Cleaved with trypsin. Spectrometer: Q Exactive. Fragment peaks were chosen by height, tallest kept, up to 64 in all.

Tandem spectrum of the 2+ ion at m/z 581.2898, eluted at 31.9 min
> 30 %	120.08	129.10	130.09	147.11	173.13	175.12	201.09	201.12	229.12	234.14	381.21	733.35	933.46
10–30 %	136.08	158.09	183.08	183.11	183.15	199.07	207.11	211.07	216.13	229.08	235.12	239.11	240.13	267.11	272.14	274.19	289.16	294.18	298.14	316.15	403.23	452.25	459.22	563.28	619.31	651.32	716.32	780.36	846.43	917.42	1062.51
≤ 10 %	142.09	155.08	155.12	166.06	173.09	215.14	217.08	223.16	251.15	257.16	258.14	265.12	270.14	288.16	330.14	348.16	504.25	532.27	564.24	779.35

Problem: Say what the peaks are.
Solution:
* 175.12 = y1 +R
* 274.19 = y2 +V
* 403.23 = y3 +E
* 532.27 = y4 +E
* 619.31 = y5 +S
* 733.35 = y6 +N
* 846.43 = y7 +L
* 933.46 = y8 +S
* 1062.51 = y9 +E
* 229.12 = b2 +VE
* 316.15 = b3 +S
* 158.09 = y1-NH3
* 257.16 = y2-NH3
* 716.32 = y6-NH3
* 298.14 = b3-H2O
* 201.12 = a2
* 288.16 = a3

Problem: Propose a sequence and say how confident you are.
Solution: VESLNSEEVR
Est. probability: 99%

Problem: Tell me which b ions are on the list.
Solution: b2 and b3.

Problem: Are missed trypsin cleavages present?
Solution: Missed sites: 0.